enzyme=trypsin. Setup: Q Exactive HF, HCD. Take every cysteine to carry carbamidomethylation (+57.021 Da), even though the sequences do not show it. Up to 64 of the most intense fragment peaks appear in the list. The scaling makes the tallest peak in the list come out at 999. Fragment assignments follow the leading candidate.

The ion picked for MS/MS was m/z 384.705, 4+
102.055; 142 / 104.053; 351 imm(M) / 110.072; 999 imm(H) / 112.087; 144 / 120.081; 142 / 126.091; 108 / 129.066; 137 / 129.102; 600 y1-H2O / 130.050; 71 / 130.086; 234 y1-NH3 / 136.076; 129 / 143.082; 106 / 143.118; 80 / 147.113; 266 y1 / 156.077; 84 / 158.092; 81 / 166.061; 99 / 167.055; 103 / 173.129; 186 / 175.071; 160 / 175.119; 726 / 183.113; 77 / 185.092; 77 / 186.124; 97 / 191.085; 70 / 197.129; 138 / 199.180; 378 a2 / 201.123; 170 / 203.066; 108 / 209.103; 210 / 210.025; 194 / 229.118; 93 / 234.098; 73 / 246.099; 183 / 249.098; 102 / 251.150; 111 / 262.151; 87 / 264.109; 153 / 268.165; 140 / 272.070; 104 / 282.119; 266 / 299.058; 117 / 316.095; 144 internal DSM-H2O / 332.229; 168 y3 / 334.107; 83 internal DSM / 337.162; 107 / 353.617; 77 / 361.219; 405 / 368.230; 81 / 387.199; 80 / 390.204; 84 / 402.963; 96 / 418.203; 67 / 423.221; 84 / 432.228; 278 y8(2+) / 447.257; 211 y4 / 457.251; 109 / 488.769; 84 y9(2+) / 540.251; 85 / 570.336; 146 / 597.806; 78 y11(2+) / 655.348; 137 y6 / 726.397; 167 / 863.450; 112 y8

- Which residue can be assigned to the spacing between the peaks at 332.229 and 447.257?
  Measured gap 115.028 versus residue mass 115.027: a match to asparagine (N) with deamidation.

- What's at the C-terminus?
  K, lysine.

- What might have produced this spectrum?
  1. IIDSMIHAAHN(deam)GKK	98%